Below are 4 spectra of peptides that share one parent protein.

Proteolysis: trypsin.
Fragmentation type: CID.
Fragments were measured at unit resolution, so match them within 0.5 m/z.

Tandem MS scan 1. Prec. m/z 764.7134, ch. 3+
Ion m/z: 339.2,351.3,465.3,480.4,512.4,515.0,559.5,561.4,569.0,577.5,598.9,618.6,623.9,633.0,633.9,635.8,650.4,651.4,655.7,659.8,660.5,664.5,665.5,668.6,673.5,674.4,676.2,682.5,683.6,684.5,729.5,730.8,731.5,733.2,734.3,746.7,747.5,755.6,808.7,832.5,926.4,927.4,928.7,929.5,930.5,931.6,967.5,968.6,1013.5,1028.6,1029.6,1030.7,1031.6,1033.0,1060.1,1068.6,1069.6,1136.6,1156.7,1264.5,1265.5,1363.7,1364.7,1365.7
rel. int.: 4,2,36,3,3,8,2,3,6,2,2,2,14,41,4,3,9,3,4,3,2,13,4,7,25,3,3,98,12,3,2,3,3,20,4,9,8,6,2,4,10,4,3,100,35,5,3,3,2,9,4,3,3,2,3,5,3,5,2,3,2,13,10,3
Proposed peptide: DM[+15.9949]TVHPTGAPIQVPVGDDTLGR, probability 0.98
Marked peaks:
- 465.3: y9^2+
- 512.4: b10^2+
- 515.0: y10^2+
- 561.4: y5
- 569.0: b11^2+
- 623.9: b12-H2O^2+
- 633.0: b12^2+
- 673.5: b13-H2O^2+
- 682.5: b13^2+
- 730.8: b14^2+
- 733.2: y7
- 734.3: y7 iso1
- 832.5: y8
- 926.4: b9
- 927.4: b9 iso1
- 929.5: y9
- 930.5: y9 iso1
- 1028.6: y10
- 1029.6: y10 iso1
- 1136.6: b11
- 1156.7: y11
- 1264.5: b12
- 1265.5: b12 iso1
- 1363.7: b13
- 1364.7: b13 iso1

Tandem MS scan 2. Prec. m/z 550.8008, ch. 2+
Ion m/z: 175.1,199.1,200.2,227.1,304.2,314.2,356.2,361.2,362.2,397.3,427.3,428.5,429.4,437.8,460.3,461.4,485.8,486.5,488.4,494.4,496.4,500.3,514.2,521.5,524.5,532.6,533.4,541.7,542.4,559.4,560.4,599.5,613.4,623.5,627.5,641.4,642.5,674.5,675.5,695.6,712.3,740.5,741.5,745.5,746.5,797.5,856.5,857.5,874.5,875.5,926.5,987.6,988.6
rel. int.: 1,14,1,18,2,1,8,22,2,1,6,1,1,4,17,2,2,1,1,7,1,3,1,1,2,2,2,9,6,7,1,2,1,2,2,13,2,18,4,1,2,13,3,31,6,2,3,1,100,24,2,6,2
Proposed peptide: ILEADVVGER, probability 0.99
Marked peaks:
- 199.1: a2
- 227.1: b2
- 304.2: y2
- 356.2: b3
- 361.2: y3
- 362.2: y3 iso1
- 427.3: b4
- 428.5: b4 iso1
- 437.8: y8^2+
- 460.3: y4
- 461.4: y4 iso1
- 494.4: y9^2+
- 541.7: precursor-H2O^2+
- 559.4: y5
- 560.4: y5 iso1
- 641.4: b6
- 642.5: b6 iso1
- 674.5: y6
- 675.5: y6 iso1
- 740.5: b7
- 741.5: b7 iso1
- 745.5: y7
- 746.5: y7 iso1
- 797.5: b8
- 856.5: y8-H2O
- 874.5: y8
- 875.5: y8 iso1
- 926.5: b9
- 987.6: y9
- 988.6: y9 iso1

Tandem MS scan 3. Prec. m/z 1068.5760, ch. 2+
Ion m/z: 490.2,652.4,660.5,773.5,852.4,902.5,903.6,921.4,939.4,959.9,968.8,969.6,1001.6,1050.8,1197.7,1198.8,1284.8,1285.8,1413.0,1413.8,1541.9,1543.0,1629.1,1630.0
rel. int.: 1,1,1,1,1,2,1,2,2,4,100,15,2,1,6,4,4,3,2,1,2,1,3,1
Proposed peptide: EAPPLSEQSPVVEILETGIK, probability 0.99
Marked peaks:
- 660.5: y6
- 773.5: y7
- 902.5: y8
- 921.4: b9-H2O
- 939.4: b9
- 968.8: y18^2+
- 1001.6: y9
- 1197.7: y11
- 1198.8: y11 iso1
- 1284.8: y12
- 1285.8: y12 iso1
- 1413.0: y13
- 1413.8: y13 iso1
- 1541.9: y14
- 1543.0: y14 iso1
- 1629.1: y15
- 1630.0: y15 iso1

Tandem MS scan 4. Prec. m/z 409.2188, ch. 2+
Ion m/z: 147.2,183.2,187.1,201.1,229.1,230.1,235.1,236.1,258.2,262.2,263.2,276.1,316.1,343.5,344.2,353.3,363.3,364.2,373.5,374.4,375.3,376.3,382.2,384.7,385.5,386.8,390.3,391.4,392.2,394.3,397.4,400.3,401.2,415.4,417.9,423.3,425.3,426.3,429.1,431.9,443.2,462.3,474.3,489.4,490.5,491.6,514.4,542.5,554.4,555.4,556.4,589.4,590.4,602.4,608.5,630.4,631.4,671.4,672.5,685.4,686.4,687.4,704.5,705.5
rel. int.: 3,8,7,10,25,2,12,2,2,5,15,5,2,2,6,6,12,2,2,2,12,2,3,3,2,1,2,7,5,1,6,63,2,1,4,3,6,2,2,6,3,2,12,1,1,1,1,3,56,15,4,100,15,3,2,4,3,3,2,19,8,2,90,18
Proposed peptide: IDDVVEK, probability 0.99
Marked peaks:
- 147.2: y1
- 201.1: a2
- 229.1: b2
- 258.2: y2-H2O
- 276.1: y2
- 344.2: b3
- 375.3: y3
- 376.3: y3 iso1
- 400.3: precursor-H2O^2+
- 425.3: b4-H2O
- 426.3: b4-H2O iso1
- 443.2: b4
- 474.3: y4
- 542.5: b5
- 589.4: y5
- 590.4: y5 iso1
- 671.4: b6
- 672.5: b6 iso1
- 704.5: y6
- 705.5: y6 iso1

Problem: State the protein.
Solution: ATP synthase subunit beta (atpD, A0A1M6DXH1, Butyrivibrio fibrisolvens).

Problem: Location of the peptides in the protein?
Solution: DMTVHPTGAPIQVPVGDDTLGR (66-87), EAPPLSEQSPVVEILETGIK (113-132), ILEADVVGER (345-354), IDDVVEK (451-457).

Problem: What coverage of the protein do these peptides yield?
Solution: Of 462 residues, they cover 59 (13%).